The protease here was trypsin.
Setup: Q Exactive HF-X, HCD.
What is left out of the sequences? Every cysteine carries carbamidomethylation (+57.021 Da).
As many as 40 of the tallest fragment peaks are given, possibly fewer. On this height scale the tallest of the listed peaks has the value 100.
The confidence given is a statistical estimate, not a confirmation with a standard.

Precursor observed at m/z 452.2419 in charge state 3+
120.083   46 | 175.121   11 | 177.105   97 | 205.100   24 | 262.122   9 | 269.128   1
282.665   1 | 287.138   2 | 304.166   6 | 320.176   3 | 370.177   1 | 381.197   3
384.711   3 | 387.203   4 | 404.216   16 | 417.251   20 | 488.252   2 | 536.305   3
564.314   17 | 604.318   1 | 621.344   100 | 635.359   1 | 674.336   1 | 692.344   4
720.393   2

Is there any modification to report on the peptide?
No reportable modification.

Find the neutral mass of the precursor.
The m/z less the proton mass (1.00728), all multiplied by 3, is 1353.704 Da.

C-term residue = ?
R (arginine).

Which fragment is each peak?
- y1, 175.121
- y3, 387.203
- y4, 488.252
- y6, 692.344
- b2, 320.176
- b6, 720.393
- y3-NH3, 370.177
- y6-H2O, 674.336
- immonium F, 120.083

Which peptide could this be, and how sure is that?
RYPFVGFTPDR
How sure: 0.99

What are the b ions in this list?
b2 and b6.

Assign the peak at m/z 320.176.
The peak at m/z 320.176 is the ion b2, which here means the first 2 residues (RY), charge 1+.

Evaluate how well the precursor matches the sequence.
Calculated m/z: 452.2349; error: +15.4 ppm.